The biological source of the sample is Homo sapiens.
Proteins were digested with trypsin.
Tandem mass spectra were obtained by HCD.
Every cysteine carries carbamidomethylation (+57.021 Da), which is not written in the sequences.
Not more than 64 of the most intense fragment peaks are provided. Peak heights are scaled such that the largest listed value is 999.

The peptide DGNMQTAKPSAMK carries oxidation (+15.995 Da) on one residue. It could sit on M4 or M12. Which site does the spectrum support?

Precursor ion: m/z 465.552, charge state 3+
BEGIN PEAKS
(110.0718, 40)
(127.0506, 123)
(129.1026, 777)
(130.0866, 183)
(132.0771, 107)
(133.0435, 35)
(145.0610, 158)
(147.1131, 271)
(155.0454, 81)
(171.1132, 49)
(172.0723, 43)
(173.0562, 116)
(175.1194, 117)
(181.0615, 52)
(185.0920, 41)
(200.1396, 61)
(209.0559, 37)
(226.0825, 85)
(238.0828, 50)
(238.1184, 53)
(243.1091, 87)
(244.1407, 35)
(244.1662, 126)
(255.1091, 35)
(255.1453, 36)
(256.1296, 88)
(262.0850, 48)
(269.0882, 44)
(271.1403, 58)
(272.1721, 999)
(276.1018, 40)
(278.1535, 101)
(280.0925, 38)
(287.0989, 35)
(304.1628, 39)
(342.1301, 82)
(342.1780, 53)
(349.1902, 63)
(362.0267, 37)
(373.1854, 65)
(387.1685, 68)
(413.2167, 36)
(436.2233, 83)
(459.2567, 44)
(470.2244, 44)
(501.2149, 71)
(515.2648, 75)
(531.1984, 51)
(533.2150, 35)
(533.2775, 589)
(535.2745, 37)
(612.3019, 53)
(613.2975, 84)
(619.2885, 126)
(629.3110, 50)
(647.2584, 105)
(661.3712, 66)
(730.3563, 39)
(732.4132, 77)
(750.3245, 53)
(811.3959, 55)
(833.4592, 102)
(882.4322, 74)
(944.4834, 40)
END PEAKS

The site of modification is M4; the peptide is DGNM(ox)QTAKPSAMK. Evidence: y2 at 278.1535, y5 at 533.2775 and y8 at 833.4592. Fits M4. Does not fit M12.

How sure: 99%
Fragment annotation:
147.11 → y1
278.15 → y2
349.19 → y3
436.22 → y4
533.28 → y5
661.37 → y6
732.41 → y7
833.46 → y8
173.06 → b2
287.10 → b3
129.10 → y1-H2O
130.09 → y1-NH3
515.26 → y5-H2O
944.48 → y9-NH3
155.05 → b2-H2O
269.09 → b3-H2O
145.06 → a2
238.12 → internal PSA-H2O
256.13 → internal PSA
387.17 → internal PSAM
Another precursor seems to contribute: RSECNMCNTPK (3+), giving b2 244.14, y2 244.17, b3 373.19, y4 459.26, b4 533.22, y5 619.29, b5 647.26, y6 750.32